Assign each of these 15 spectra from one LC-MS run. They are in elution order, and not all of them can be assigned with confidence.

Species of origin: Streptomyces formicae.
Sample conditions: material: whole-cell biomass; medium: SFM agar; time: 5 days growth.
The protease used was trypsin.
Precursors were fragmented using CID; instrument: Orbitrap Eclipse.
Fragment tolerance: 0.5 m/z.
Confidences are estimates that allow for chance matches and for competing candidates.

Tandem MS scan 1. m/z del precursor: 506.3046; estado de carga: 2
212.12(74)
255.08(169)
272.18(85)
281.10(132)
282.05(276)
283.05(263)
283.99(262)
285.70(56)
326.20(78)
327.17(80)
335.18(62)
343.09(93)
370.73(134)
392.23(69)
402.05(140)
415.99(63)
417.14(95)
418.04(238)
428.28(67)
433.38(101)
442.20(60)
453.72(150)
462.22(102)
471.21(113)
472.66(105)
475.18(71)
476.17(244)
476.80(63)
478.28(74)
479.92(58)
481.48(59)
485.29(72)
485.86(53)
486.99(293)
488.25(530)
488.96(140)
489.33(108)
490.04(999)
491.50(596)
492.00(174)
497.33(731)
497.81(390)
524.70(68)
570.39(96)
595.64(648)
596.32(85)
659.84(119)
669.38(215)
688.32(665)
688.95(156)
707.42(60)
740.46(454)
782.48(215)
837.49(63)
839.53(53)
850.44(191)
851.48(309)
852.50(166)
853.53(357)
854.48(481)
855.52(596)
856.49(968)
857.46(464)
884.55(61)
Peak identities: 272.18 y2 +PR | 343.09 y3 +A | 442.20 y4 +V | 433.38 b2 +(tmtpro)-GA | 570.39 b3 +H | 669.38 b4 +V | 740.46 b5 +A | 837.49 b6 +P | 255.08 y2-NH3 | 497.33 p-H2O(2+)
Peptide: (tmtpro)-GAHVAPR
Confidence: very likely
Formula: C38[13C]7H75N13[15N]2O11
Share of listed intensity explained: 15%
Cleavages seen: 5 of 6
Measured neutral mass: 1010.595 Da
Specificity: one end was not made by the enzyme

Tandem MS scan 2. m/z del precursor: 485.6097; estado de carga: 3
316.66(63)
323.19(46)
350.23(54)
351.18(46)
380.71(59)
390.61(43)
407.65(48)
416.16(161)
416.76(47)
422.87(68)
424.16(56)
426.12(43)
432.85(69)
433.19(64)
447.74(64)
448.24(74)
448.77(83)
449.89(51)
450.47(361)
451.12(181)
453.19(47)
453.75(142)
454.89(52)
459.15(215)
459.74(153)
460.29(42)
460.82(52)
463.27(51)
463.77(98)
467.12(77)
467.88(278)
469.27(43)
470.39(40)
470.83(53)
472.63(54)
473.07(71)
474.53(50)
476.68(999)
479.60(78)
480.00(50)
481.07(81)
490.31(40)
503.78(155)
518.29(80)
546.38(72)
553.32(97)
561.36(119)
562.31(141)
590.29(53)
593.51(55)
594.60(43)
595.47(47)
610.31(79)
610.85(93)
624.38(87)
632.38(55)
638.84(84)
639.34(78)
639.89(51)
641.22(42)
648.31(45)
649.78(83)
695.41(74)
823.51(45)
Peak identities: 553.32 y4 | 624.38 y5 +A | 695.41 y6 +A | 823.51 y7 +Q | 447.74 y8(2+) +A | 490.31 b2 +(tmtpro)-GQ | 561.36 b3 +A | 632.38 b4 +A | 416.16 b6(2+) or y3
Peptide: (tmtpro)-GQAAQAAHLQR
Confidence: very likely
Formula: C55[13C]7H104N20[15N]2O18
Share of listed intensity explained: 12%
Cleavages seen: 6 of 10
Measured neutral mass: 1453.807 Da
Specificity: one end was not made by the enzyme

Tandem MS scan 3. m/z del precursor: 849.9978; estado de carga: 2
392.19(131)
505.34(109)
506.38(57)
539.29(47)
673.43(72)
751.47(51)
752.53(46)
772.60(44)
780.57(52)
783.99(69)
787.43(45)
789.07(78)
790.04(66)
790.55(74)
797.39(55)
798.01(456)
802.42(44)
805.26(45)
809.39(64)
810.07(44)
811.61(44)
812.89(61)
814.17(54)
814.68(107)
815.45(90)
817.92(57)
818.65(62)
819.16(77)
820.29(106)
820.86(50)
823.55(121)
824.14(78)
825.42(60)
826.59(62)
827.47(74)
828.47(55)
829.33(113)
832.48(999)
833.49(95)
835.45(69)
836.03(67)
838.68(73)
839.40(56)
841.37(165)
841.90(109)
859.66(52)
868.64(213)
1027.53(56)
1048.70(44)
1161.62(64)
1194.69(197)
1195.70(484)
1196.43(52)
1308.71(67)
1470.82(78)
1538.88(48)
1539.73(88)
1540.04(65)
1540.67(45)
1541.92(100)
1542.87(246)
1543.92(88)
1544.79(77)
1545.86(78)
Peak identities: 751.47 y4 | 838.68 y5 +S | 1194.69 y9 | 392.19 b1 +(tmtpro)-S | 505.34 b2 +L | 673.43 b4 +PA | 1161.62 b9 | 841.90 p-NH3(2+)
Peptide: (tmtpro)-SLPASTSVNK(tmtpro)S
Confidence: very likely
Formula: C61[13C]14H129N15[15N]4O24
Share of listed intensity explained: 12%
Cleavages seen: 6 of 10
Measured neutral mass: 1697.981 Da
Specificity: one end was not made by the enzyme

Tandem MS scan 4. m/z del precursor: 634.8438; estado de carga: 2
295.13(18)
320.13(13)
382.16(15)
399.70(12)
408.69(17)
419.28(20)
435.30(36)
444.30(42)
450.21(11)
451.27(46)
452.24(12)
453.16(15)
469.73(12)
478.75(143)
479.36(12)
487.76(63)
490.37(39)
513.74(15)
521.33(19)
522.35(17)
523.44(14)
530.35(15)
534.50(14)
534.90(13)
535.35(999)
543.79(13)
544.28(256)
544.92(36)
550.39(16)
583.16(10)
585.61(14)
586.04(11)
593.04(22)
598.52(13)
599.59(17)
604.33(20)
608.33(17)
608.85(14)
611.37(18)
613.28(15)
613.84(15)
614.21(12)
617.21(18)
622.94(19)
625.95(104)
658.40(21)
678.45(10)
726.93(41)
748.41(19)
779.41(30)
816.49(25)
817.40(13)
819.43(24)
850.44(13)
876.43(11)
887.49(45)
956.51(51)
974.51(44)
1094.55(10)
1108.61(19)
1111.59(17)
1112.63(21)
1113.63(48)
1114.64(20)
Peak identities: 779.41 y8 | 419.28 b1 +(tmtpro)-N | 490.37 b2 +A | 658.40 b4 +PA | 816.49 b6 +GT | 887.49 b7 +A | 974.51 b8 +S | 435.30 y4-H2O | 956.51 b8-H2O | 625.95 p-H2O(2+) | 817.40 b6 iso1
Peptide: (tmtpro)-NAPAGTASLY
Confidence: very likely
Formula: C50[13C]7H90N12[15N]2O18
Share of listed intensity explained: 15%
Cleavages seen: 6 of 9
Measured neutral mass: 1267.673 Da
Specificity: one end was not made by the enzyme

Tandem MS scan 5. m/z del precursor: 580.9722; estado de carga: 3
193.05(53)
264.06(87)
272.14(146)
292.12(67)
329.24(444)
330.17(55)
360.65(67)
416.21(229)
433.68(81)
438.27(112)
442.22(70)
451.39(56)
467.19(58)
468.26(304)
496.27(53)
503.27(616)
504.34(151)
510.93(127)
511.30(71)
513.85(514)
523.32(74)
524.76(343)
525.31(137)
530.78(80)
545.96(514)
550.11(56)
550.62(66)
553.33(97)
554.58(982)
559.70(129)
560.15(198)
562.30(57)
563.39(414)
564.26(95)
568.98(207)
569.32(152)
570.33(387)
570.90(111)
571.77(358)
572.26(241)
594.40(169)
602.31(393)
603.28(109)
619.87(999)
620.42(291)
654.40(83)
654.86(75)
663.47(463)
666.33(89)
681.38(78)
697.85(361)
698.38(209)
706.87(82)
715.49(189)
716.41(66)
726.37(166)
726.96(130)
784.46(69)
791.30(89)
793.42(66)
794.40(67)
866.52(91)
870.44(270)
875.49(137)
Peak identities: 272.14 y2 +PR | 329.24 y3 +G | 416.21 y4 +S | 503.27 y5 +S | 602.31 y6 +V | 715.49 y7 +L | 875.49 y8 +C(cam) | 438.27 y8(2+) | 530.78 y10(2+) +GQ | 523.32 b2 +(tmtpro)-FA | 594.40 b3 +A | 681.38 b4 +S | 866.52 b6 +GQ | 513.85 b7(2+) +C(cam) | 570.33 b8(2+) +L | 619.87 b9(2+) +V | 663.47 b10(2+) +S | 706.87 b11(2+) +S | 654.40 b10-H2O(2+) | 697.85 b11-H2O(2+) | 726.37 b12-H2O(2+) | 504.34 y5 iso1 | 603.28 y6 iso1 | 716.41 y7 iso1
Peptide: (tmtpro)-FAASGQC(cam)LVSSGPR
Confidence: near certain
Formula: C68[13C]7H122N20[15N]2O23S
Share of listed intensity explained: 48%
Cleavages seen: 10 of 13
Measured neutral mass: 1739.895 Da
Specificity: one end was not made by the enzyme

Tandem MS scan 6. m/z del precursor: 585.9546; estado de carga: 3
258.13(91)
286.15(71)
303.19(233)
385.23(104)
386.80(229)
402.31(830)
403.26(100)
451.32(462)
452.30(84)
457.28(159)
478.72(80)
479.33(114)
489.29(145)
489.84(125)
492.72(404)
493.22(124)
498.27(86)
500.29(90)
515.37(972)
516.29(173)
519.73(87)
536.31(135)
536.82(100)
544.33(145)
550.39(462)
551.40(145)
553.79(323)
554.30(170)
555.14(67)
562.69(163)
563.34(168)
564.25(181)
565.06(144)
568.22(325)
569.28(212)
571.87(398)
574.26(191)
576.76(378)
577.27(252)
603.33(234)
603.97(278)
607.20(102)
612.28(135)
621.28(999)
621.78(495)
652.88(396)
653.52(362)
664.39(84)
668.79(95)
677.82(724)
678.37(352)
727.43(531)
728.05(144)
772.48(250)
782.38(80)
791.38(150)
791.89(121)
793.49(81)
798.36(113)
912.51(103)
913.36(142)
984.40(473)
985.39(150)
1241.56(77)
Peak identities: 303.19 y2 +QR | 402.31 y3 +V | 515.37 y4 +L | 772.48 y6 +WA | 386.80 y6(2+) | 798.36 b7 | 913.36 b8 +D | 457.28 b8(2+) | 984.40 b9 +A | 492.72 b9(2+) | 1241.56 b11 +WA | 621.28 b11(2+) | 677.82 b12(2+) +L | 791.38 b14(2+) +VQ | 286.15 y2-NH3 | 385.23 y3-NH3 | 576.76 b10-H2O(2+) | 612.28 b11-H2O(2+) | 668.79 b12-H2O(2+) | 782.38 b14-H2O(2+) | 727.43 b13(2+) or b6 | 403.26 y3 iso1 | 516.29 y4 iso1 | 985.39 b9 iso1
Peptide: DLHDM(ox)VADAWALVQR
Confidence: very likely
Lower-ranked matches: DLH(ox)DMVADAWALVQR (long shot)
The doubt is over which residue is modified.
Formula: C76H118N22O24S
Share of listed intensity explained: 49%
Cleavages seen: 7 of 14
Measured neutral mass: 1754.842 Da

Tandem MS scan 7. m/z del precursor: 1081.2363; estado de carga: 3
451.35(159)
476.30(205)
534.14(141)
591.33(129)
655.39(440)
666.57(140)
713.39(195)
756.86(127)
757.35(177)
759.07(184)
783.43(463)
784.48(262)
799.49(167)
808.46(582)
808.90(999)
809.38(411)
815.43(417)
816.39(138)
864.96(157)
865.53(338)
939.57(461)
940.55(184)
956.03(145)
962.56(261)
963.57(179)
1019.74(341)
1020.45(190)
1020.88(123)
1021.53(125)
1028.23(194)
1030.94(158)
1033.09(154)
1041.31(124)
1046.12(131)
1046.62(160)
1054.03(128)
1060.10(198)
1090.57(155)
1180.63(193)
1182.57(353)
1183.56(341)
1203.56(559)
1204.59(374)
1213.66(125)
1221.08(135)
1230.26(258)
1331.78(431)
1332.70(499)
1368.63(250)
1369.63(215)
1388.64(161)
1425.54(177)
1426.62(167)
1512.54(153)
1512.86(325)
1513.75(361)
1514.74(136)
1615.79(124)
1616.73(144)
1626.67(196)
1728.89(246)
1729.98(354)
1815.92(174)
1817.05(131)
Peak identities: 451.35 y1 +K(tmtpro) | 655.39 y3 +GM(ox) | 783.43 y4 +Q | 939.57 y6 +GV | 1182.57 y8 +DQ | 1368.63 y9 +W | 713.39 y10(2+) +G | 1512.86 y11 +S | 756.86 y11(2+) | 1019.74 y17(2+) | 1213.66 y20(2+) +FQL | 476.30 b2 +(tmtpro)-GN | 815.43 b5 +PLE | 962.56 b6 +F | 1090.57 b7 +Q | 1203.56 b8 +L | 1331.78 b10 +GA | 666.57 b10(2+) | 1388.64 b11 +G | 759.07 b12(2+) +Q | 1615.79 b13 +V | 808.90 b13(2+) | 1728.89 b14 +I | 864.96 b14(2+) | 1815.92 b15 +S | 799.49 b13-H2O(2+) | 784.48 y4 iso1 | 816.39 b5 iso1 | 940.55 y6 iso1 | 963.57 b6 iso1 | 1204.59 b8 iso1 | 1369.63 y9 iso1 | 1513.75 y11 iso1 | 1616.73 b13 iso1 | 1817.05 b15 iso1
Peptide: (tmtpro)-GNPLEFQLGAGQVISGWDQGVQGM(ox)K(tmtpro) as its M+1 isotope
Confidence: toss-up
Lower-ranked matches: (tmtpro)-GNPLEFQLGAGQVISGWDQ(deam)GVQGM(ox)K(tmtpro) (long shot)
Measured neutral mass: 3240.687 Da (M+1 peak)

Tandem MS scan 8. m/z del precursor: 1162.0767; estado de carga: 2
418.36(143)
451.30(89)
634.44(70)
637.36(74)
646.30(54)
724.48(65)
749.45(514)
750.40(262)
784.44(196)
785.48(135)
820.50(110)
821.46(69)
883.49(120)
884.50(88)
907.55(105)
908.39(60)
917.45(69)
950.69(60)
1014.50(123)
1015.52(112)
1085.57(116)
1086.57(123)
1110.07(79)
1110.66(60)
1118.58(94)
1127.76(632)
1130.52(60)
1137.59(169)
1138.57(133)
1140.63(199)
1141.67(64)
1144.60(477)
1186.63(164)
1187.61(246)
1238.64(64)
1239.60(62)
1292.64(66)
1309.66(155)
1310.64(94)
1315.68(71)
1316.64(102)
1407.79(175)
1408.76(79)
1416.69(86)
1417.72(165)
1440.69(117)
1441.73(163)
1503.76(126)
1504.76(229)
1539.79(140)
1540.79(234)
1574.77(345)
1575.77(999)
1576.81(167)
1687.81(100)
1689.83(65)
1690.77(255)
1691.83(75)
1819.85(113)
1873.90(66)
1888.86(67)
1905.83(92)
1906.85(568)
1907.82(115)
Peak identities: 451.30 y3 +LYR | 637.36 y5 +GE | 784.44 y6 +F | 883.49 y7 +V | 1014.50 y8 +M | 1085.57 y9 +A | 1186.63 y10 +T | 1315.68 y11 +E | 1416.69 y12 +T | 1503.76 y13 +S | 1574.77 y14 +A | 1689.83 y15 +D | 1905.83 y17 +SE | 418.36 b1 +(tmtpro)-L | 634.44 b3 +SE | 749.45 b4 +D | 820.50 b5 +A | 907.55 b6 +S | 1137.59 b8 +TE | 1238.64 b9 +T | 1309.66 b10 +A | 1440.69 b11 +M | 1539.79 b12 +V | 1888.86 y17-NH3 | 1292.64 b10-NH3 | 750.40 b4 iso1 | 821.46 b5 iso1 | 908.39 b6 iso1 | 1138.57 b8 iso1 | 1239.60 b9 iso1 | 1310.64 b10 iso1
Peptide: (tmtpro)-LSEDASTETAMVFGELYR
Confidence: near certain
Formula: C95[13C]7H160N22[15N]2O35S
Share of listed intensity explained: 40%
Cleavages seen: 13 of 17
Measured neutral mass: 2322.139 Da
Specificity: one end was not made by the enzyme

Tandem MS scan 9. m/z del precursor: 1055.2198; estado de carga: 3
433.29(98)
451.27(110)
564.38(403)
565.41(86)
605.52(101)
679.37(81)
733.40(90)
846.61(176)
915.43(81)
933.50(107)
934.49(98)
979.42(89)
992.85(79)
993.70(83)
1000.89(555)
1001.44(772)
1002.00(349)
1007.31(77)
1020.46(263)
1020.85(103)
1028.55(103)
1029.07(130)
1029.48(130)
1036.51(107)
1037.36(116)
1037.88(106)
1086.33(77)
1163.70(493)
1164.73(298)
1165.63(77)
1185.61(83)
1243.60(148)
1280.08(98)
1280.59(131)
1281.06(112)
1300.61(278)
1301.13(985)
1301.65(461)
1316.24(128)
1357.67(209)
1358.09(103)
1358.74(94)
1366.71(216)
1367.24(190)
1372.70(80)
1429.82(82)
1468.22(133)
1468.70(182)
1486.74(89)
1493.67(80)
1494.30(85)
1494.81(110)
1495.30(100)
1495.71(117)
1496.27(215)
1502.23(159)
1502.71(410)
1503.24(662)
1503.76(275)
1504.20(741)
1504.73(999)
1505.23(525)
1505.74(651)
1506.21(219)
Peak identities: 451.27 y1 +K(tmtpro) | 564.38 y2 +L | 679.37 y3 +D | 993.70 y6 +NTV | 1163.70 y8 +GI | 1357.67 y10 +GD(na) | 1280.59 y21(2+) | 433.29 b1 +(tmtpro)-Q | 605.52 b3 +TA | 733.40 b5 +GA | 846.61 b6 +I | 933.50 b7 +S | 1243.60 b9 +YF | 1372.70 b10 +E | 1001.44 b16(2+) | 1029.48 b17(2+) +G | 1086.33 b18(2+) +I | 915.43 b7-H2O | 1468.70 b11-NH3 | 1020.46 b17-H2O(2+) | 1300.61 y9 or b22(2+) | 565.41 y2 iso1 | 1164.73 y8 iso1
Peptide: (tmtpro)-QTAGAISYFELSYAGDGINTVDLK(tmtpro) plus a sodium ion in place of a proton (+21.982 Da), site not determined
Confidence: very likely
Measured neutral mass: 3162.638 Da

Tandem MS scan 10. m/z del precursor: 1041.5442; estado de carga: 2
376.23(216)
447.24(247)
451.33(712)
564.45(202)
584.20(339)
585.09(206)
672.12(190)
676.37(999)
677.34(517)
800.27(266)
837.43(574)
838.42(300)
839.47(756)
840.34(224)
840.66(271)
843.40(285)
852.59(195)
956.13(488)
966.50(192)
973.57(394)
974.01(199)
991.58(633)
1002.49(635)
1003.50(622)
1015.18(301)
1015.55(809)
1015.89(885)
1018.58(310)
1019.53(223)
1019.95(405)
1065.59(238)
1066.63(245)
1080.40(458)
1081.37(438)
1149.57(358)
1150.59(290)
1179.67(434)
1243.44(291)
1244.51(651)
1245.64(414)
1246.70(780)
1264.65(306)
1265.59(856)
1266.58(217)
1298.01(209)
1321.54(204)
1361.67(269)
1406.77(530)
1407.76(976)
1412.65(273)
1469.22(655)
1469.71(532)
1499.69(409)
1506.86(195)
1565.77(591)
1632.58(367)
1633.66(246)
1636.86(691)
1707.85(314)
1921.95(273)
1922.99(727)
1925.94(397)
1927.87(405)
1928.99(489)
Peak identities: 676.37 y5 | 1245.64 y10 | 376.23 b1 +(tmtpro)-A | 447.24 b2 +A | 837.43 b6 | 966.50 b7 +E | 1065.59 b8 +V | 1406.77 b11 +ILD | 672.12 y11-H2O(2+) | 677.34 y5 iso1 | 838.42 b6 iso1
Peptide: (tmtpro)-AAAGFDEVILDVSWER
Confidence: toss-up
Measured neutral mass: 2081.074 Da

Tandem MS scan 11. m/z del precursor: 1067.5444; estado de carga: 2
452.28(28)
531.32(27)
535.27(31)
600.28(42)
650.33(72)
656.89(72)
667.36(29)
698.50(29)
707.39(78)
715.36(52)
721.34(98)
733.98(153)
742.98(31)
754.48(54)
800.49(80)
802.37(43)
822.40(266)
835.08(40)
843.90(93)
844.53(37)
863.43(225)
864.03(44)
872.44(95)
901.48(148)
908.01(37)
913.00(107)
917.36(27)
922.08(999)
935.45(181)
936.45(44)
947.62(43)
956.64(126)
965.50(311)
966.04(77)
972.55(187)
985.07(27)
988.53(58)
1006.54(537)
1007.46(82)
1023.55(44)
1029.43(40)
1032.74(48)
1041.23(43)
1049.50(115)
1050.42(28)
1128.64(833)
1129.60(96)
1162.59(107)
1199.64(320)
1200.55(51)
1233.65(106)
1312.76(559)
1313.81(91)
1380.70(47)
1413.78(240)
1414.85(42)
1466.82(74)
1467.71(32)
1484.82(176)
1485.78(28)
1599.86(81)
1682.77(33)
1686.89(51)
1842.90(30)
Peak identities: 535.27 y5 | 721.34 y7 +AD | 822.40 y8 +T | 935.45 y9 +L | 1006.54 y10 +A | 1162.59 y12 +GV | 1233.65 y13 +A | 1380.70 y14 +F | 1682.77 y17 +NTS | 452.28 b1 +(tmtpro)-F | 667.36 b3 +NT | 754.48 b4 +S | 901.48 b5 +F | 972.55 b6 +A | 1029.43 b7 +G | 1128.64 b8 +V | 1199.64 b9 +A | 1312.76 b10 +L | 1413.78 b11 +T | 1484.82 b12 +A | 1599.86 b13 +D | 1686.89 b14 +S | 1842.90 b16 +GV | 988.53 y10-H2O | 1466.82 b12-H2O | 936.45 y9 iso1 | 1007.46 y10 iso1 | 1129.60 b8 iso1 | 1200.55 b9 iso1 | 1313.81 b10 iso1 | 1414.85 b11 iso1 | 1485.78 b12 iso1
Peptide: (tmtpro)-FNTSFAGVALTADSGVSW
Confidence: near certain
Formula: C91[13C]7H145N21[15N]2O30
Share of listed intensity explained: 59%
Cleavages seen: 14 of 17
Measured neutral mass: 2133.074 Da
Specificity: one end was not made by the enzyme

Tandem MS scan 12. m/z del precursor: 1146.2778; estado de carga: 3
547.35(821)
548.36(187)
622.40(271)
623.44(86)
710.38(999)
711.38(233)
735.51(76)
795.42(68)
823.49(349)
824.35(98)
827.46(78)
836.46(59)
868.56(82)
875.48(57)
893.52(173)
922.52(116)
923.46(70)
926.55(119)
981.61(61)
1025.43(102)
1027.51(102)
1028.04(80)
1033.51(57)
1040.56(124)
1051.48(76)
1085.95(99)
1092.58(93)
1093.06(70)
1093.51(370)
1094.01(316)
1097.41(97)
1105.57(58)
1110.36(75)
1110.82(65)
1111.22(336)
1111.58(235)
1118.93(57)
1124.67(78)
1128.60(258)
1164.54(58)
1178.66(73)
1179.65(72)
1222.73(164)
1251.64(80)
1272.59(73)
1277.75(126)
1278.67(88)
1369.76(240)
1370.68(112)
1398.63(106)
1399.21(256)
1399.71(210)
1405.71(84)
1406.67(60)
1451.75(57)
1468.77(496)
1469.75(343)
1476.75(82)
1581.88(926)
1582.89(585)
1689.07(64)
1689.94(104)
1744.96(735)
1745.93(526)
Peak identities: 622.40 y4 | 735.51 y5 +I | 836.46 y6 +T | 893.52 y7 +G | 1178.66 b9 | 1277.75 b10 +V | 1405.71 b12 +GA | 1476.75 b13 +A | 1689.07 b15 +LV | 547.35 y3-H2O | 875.48 y7-H2O | 1451.75 y13-H2O | 1398.63 b26-H2O(2+) | 548.36 y3-H2O iso1 | 623.44 y4 iso1 | 1278.67 b10 iso1 | 1406.67 b12 iso1
Peptide: (tmtpro)-EATTSIDGVVGAALVDYTSGM(ox)ALGTIGGGK(tmtpro) as its M+1 isotope
Confidence: very likely
Formula: C136[13C]14H249N33[15N]4O51S
Share of listed intensity explained: 20%
Cleavages seen: 9 of 29
Measured neutral mass: 3435.812 Da (M+1 peak)

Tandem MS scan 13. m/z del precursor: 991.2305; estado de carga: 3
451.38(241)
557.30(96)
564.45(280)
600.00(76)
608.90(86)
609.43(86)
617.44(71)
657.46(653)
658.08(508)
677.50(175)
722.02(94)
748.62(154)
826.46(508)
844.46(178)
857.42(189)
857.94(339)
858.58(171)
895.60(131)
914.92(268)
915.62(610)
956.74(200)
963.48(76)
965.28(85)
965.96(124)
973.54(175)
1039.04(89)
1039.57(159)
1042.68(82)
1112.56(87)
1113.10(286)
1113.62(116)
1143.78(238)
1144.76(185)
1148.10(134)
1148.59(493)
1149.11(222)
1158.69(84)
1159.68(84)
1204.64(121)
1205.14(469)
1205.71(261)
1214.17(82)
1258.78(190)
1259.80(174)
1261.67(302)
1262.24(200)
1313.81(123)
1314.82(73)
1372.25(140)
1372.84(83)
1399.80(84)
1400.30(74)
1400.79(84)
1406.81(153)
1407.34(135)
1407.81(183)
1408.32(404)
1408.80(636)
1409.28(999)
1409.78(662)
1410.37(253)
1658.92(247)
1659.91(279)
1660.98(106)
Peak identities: 451.38 y1 +K(tmtpro) | 564.45 y2 +L | 677.50 y3 +I | 748.62 y4 +A | 895.60 y5 +F | 1143.78 y7 +TF | 1258.78 y8 +D | 1658.92 y12 | 617.44 b4 | 600.00 b9(2+) | 1313.81 b10 +N(deam) | 657.46 b10(2+) | 722.02 b11(2+) +E | 857.94 b14(2+) +VGD | 914.92 b15(2+) +D | 1039.04 b17(2+) +TF | 1148.59 b19(2+) +FA | 1205.14 b20(2+) +I | 1261.67 b21(2+) +L | 956.74 b16-H2O(2+) or y14-H2O(2+) | 965.96 y14(2+) or b16(2+) | 1042.68 y6 or b8 | 1112.56 b18(2+) or y17-H2O(2+) | 1144.76 y7 iso1 | 1259.80 y8 iso1 | 1314.82 b10 iso1 | 1659.91 y12 iso1
Peptide: (tmtpro)-GALALQALRN(deam)EVGDDTFFAILK(tmtpro)
Confidence: near certain
Formula: C123[13C]14H221N29[15N]4O39
Share of listed intensity explained: 41%
Cleavages seen: 11 of 21
Measured neutral mass: 2970.670 Da

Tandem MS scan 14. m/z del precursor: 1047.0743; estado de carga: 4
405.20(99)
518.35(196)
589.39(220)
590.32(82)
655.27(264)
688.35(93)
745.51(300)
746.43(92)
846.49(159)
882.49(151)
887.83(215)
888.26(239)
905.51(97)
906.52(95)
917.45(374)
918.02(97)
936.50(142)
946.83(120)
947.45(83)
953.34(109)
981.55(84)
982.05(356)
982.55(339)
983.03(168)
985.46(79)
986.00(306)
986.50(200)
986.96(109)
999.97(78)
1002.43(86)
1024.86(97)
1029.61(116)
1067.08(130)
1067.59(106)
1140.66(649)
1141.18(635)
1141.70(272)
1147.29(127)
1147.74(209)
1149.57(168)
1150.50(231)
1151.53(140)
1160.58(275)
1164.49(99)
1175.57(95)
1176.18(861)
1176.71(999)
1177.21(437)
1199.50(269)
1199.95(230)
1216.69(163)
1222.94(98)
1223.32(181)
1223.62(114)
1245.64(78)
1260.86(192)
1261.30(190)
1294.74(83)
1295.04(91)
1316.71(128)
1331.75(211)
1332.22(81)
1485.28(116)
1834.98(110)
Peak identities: 405.20 y3 +TER | 518.35 y4 +L | 589.39 y5 +A | 688.35 y6 +V | 745.51 y7 +G | 846.49 y8 +T | 917.45 y9 +A | 1216.69 y12 +GLE | 953.34 y19(2+) | 1147.29 y23(2+) | 1175.57 y31(3+) | 882.49 b10(2+) | 946.83 b11(2+) +Q | 982.05 b12(2+) +A | 1067.08 b14(2+) +IG | 1140.66 b15(2+) +F | 1176.18 b16(2+) +A | 1331.75 b19(2+) +PNV | 1485.28 b22(2+) +SGY | 1245.64 y33-H2O(3+) | 986.50 b6-H2O | 590.32 y5 iso1 | 746.43 y7 iso1
Peptide: (tmtpro)-QEVLETDK(tmtpro)VLQAIGFAPNVSGYGLEATGVALTER as its M+1 isotope
Confidence: toss-up
Lower-ranked matches: (tmtpro)-QEVLETDK(tmtpro)VLQAIGFAPN(deam)VSGYGLEATGVALTER (toss-up)
The extra dalton could be deamidation or an isotope peak.
Measured neutral mass: 4184.268 Da (M+1 peak)

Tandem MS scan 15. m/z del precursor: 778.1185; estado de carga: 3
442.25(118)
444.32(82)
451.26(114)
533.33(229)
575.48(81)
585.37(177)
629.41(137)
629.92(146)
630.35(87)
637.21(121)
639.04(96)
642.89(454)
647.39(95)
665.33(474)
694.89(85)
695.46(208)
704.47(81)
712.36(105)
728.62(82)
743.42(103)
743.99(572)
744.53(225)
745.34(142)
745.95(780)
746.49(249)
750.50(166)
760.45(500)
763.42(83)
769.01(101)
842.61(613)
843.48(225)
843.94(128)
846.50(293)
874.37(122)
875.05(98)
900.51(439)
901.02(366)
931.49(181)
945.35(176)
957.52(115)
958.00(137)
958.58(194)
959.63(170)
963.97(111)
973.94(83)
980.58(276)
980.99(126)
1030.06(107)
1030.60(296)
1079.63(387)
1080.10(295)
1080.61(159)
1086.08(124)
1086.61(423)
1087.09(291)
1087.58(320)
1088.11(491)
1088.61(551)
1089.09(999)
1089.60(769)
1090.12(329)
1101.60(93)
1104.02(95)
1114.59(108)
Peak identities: 585.37 y5 | 842.61 y8 +GAE | 639.04 y12(2+) | 743.99 y14(2+) +LP | 843.94 y16(2+) +AE | 900.51 y17(2+) +L | 958.00 y18(2+) +D | 533.33 b2 +(tmtpro)-LD | 846.50 b5 +LAE | 745.95 b11(2+) | 980.58 b16(2+) | 1030.06 b17(2+) +V | 1079.63 b18(2+) +V | 843.48 y8 iso1
Peptide: (tmtpro)-LDLAELPALLDGAELVVVR with a sodium ion in place of a proton (+21.982 Da) (unlocalised)
Confidence: toss-up
Measured neutral mass: 2331.334 Da